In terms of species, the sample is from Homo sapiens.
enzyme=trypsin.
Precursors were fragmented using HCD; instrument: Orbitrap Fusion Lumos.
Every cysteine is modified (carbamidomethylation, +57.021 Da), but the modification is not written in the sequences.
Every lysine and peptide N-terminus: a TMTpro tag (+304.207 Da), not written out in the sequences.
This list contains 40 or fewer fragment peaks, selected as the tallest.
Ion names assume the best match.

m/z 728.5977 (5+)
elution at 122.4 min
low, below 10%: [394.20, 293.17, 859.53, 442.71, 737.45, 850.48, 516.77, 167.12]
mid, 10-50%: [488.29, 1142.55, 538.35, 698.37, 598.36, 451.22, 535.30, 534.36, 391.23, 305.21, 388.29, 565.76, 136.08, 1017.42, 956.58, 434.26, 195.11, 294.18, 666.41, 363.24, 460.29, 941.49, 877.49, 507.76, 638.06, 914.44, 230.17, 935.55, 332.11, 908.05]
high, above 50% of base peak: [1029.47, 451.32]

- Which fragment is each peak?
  {"imm(Y)": 136.08, "int(PP-28)": 167.12, "int(PP)": 195.11, "int(PPV)": 294.18, "whole tag": 305.21, "int(TDD)": 332.11, "int(PPPV)": 391.23, "b1": 434.26, "y1": 451.32, "int(PPPPV)": 488.29, "b2": 535.30, "y2": 538.35, "y3": 666.41, "b3": 698.37, "y4": 737.45, "y11-98(2+)": 859.53, "y12-98(2+)": 908.05, "b5": 914.44, "y6": 935.55, "y13-98(2+)": 956.58, "b6": 1029.47, "b7": 1142.55}

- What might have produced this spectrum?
  ETYTDDLPPPPVPPPAIKS[+79.9663]PTAQSK (0.98)

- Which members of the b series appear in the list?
  b1, b2, b3, b5, b6 and b7.

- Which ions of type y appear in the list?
  y1, y2, y3, y4 and y6.